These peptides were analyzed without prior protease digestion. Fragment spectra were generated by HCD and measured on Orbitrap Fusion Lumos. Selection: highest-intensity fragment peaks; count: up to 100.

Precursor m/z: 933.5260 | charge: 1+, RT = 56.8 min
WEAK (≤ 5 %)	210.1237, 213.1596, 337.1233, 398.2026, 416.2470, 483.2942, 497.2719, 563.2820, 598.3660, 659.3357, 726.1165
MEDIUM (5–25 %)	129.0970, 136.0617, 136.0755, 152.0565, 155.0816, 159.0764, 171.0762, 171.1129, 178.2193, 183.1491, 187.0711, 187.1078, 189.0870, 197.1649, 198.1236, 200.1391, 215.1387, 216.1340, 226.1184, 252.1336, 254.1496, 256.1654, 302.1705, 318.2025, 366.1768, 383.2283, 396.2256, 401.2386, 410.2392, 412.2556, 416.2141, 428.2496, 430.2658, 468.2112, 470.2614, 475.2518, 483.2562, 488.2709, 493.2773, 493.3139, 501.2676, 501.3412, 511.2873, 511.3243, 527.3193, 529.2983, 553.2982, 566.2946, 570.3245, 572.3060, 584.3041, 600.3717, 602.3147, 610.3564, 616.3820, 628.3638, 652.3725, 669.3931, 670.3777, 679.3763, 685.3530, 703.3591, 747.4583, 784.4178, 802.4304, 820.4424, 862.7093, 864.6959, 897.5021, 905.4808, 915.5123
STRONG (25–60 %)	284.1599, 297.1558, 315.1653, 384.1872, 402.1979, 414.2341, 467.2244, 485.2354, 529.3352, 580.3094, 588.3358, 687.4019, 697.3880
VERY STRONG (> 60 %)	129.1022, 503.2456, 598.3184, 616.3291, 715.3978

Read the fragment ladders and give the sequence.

The precursor at m/z 933.5260, charge 1+, has a neutral mass of 932.519 Da.

b series, reading in from the N-terminus, initial value a proton (1.007):
b ion 187.0711: +186.0638 = tentatively W, or A + D, or E + G, order unknown
b ion 315.1653: +128.0942 = K
b ion 402.1979: +87.0326 = S
b ion 503.2456: +101.0477 = T
b ion 616.3291: +113.0835 = L/I
b ion 715.3978: +99.0687 = V
b ion 802.4304: +87.0326 = S
Subtract the last b ion from the whole peptide (MH+, less water): 113.09 = L/I

Result: (186.0638 Da)KSTLVSL, incomplete where a mass is shown. L stands for leucine or isoleucine, which have the same mass.

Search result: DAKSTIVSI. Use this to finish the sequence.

186.0638 Da is DA, whose residues add up to 186.064.
Peptide mass: 932.518 Da (calculated).

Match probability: 99%
Annotated peaks: 616.3291 is b6, 715.3978 is b7, 598.3184 is b6-H2O, 503.2456 is b5, 485.2354 is b5-H2O, 402.1979 is b4, 588.3358 is a6, 384.1872 is b4-H2O, 315.1653 is b3, 284.1599 is internal STI-H2O, 697.3880 is b7-H2O, 687.4019 is a7, 401.2386 is internal STIV, 430.2658 is internal KSTI, 302.1705 is internal STI, 802.4304 is b8, 747.4583 is y7, 784.4178 is b8-H2O, 475.2518 is a5, 915.5123 is precursor-H2O, 318.2025 is y3, 159.0764 is a2, 187.0711 is b2